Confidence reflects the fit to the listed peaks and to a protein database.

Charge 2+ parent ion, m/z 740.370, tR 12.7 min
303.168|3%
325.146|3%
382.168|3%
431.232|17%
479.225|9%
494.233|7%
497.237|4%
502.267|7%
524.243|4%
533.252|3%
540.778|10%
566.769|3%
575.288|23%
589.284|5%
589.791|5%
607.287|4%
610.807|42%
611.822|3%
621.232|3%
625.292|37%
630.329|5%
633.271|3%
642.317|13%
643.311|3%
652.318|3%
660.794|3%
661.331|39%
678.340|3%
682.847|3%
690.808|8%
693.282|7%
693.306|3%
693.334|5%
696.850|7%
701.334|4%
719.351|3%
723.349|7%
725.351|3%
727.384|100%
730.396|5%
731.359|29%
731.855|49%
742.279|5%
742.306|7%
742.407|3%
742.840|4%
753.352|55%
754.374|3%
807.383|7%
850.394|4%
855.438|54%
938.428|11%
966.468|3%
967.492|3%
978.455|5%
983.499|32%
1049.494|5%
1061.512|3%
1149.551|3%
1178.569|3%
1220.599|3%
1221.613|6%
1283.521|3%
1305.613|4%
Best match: SATAS[-18.0106]PQQPQAQQR
Assignment confidence: 0.90
Modifications: dehydration on S5
Share of listed intensity explained: 76%
Bonds covered: 12 of 13
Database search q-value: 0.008
Measured neutral mass: 1478.725 Da
Annotated peaks:
382.168 → b5-H2O
431.232 → y3
479.225 → b6-H2O
497.237 → b6
502.267 → y4
540.778 → y9 2+
575.288 → y10 2+
607.287 → b7-H2O
610.807 → y11 2+
625.292 → b7
630.329 → y5
661.331 → y12 2+
696.850 → y13 2+
725.351 → a8
727.384 → y6
731.359 → p-H2O 2+
731.855 → p-NH3 2+
753.352 → b8
850.394 → b9
855.438 → y7
966.468 → y8-NH3
978.455 → b10
983.499 → y8
1049.494 → b11
1220.599 → y11
1305.613 → b13

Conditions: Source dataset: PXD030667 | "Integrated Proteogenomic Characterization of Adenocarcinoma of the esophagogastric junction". Species: Homo sapiens. Tissue ground in liquid nitrogen, Triton X-100 lysis, TCA precipitation, trypsin digestion; IMAC phosphopeptide enrichment for phosphoproteome; nanoElute nanoLC on 25 cm C18 column, timsTOF Pro in PASEF mode. Protein digestion was performed with trypsin.